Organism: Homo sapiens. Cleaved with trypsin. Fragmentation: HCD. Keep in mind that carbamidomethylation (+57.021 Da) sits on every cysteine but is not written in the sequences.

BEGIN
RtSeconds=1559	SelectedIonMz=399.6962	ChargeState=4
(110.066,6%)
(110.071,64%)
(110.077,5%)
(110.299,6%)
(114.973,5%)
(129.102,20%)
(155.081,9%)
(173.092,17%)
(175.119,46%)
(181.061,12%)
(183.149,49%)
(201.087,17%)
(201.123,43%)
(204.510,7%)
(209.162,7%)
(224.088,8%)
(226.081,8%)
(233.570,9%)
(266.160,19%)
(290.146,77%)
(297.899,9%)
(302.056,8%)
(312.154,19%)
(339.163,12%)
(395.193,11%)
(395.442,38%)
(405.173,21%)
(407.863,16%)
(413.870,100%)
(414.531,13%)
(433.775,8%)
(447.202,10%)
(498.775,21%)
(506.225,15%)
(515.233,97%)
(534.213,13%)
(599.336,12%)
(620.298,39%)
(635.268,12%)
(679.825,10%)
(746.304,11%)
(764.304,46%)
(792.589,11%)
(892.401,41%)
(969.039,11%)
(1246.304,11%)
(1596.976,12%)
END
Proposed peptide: QDIPIHKETEDDR
Probability: 0.99
Modified residues: none
Elemental formula: C66H106N20O26
Theoretical neutral mass: 1594.7587 Da
Precursor mass error: -1.9 ppm
Source protein: N(4)-(beta-N-acetylglucosaminyl)-L-asparaginase (AGA, P20933)
Protein positions: 190-202
Neutral mass: 1594.756 Da
Stretches of unproven order: Q1-I3, P4-I5
Identified fragments: {"imm. H": 110.071, "y1": 175.119, "b2-H2O": 226.081, "internal-HK": 266.160, "y2": 290.146, "b3-H2O": 339.163, "parent-H2O^4": 395.193, "parent-NH3^4": 395.442, "y3": 405.173, "y10^3": 413.870, "y8-H2O^2": 506.225, "y8^2": 515.233, "y4": 534.213, "y10^2": 620.298, "y5": 635.268, "y6": 764.304, "y7": 892.401}